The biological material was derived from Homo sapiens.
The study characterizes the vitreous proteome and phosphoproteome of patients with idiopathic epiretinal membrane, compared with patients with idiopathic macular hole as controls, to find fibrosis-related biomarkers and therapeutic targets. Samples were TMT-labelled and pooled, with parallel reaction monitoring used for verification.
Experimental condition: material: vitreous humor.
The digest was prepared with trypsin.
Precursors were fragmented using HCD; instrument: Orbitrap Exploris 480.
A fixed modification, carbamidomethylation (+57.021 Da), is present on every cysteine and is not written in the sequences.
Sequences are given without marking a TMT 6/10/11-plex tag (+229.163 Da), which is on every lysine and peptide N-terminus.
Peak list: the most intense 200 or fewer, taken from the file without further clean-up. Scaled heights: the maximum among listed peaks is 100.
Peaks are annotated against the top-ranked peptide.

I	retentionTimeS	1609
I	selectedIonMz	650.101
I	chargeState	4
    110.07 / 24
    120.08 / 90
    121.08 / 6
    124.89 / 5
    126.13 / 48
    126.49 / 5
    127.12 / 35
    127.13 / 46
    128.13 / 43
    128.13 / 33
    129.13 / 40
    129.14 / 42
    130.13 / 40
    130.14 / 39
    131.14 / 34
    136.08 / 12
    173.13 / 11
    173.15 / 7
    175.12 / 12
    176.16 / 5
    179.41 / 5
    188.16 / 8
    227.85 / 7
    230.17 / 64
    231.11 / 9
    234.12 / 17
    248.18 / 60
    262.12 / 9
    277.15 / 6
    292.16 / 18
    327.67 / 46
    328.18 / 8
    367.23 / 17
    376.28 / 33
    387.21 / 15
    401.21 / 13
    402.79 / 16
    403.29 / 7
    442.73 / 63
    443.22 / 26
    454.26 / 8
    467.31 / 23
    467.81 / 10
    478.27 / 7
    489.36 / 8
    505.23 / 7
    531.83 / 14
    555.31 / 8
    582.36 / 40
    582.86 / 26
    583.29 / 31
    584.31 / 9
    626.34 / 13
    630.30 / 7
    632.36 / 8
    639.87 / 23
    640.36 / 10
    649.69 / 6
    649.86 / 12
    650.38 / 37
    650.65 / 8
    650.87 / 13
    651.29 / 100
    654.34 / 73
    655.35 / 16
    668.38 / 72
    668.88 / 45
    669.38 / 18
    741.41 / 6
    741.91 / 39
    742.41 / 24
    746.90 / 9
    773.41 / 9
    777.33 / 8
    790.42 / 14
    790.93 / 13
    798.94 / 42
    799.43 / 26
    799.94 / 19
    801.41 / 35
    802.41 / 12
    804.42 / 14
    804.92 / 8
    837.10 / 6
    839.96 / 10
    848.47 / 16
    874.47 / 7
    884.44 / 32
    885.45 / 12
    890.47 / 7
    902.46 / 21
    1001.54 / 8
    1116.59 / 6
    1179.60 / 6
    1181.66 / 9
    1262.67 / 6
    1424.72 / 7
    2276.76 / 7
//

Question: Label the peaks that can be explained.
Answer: 376.28 = y1 +K, 402.79 = y3^2 +AK, 467.31 = y4^2 +E, 531.83 = y5^2 +E, 582.36 = y6^2 +T, 639.87 = y7^2 +D, 668.38 = y8^2 +G, 741.91 = y9^2 +F, 798.94 = y10^2 +N, 848.47 = y11^2 +V, 367.23 = b1 +H, 454.26 = b2 +S, 583.29 = b3 +E, 292.16 = b3^2, 654.34 = b4 +A, 327.67 = b4^2, 801.41 = b5 +F, 401.21 = b5^2, 902.46 = b6 +T, 1001.54 = b7 +V, 790.42 = y10-NH3^2, 839.96 = y11-NH3^2, 890.47 = y12-NH3^2, 884.44 = b6-H2O, 442.73 = b6-H2O^2, 555.31 = a3, 626.34 = a4, 773.41 = a5, 874.47 = a6, 234.12 = NF-CO internal, 262.12 = NF internal, 110.07 = immonium H, 120.08 = immonium F, 230.17 = cleaved tag, 126.13 = reporter ion, 127.12 = reporter ion, 127.13 = reporter ion, 128.13 = reporter ion, 128.13 = reporter ion, 129.13 = reporter ion, 129.14 = reporter ion, 130.13 = reporter ion, 130.14 = reporter ion, 131.14 = reporter ion, 121.08 = immonium F M+1, 328.18 = b4^2 M+1, 403.29 = y3^2 M+1, 443.22 = b6-H2O^2 M+1, 467.81 = y4^2 M+1, 582.86 = y6^2 M+1, 640.36 = y7^2 M+1, 655.35 = b4 M+1, 668.88 = y8^2 M+1, 669.38 = y8^2 M+2, 742.41 = y9^2 M+1, 790.93 = y10-NH3^2 M+1, 802.41 = b5 M+1

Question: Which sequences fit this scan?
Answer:
1) HSEAFTVNFGDTEEAKK: 0.99

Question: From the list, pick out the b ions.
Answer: b1, b2, b3, b4, b5, b6 and b7.

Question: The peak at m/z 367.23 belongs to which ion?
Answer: The m/z 367.23 peak is b1, meaning the first residue (H), charge 1+.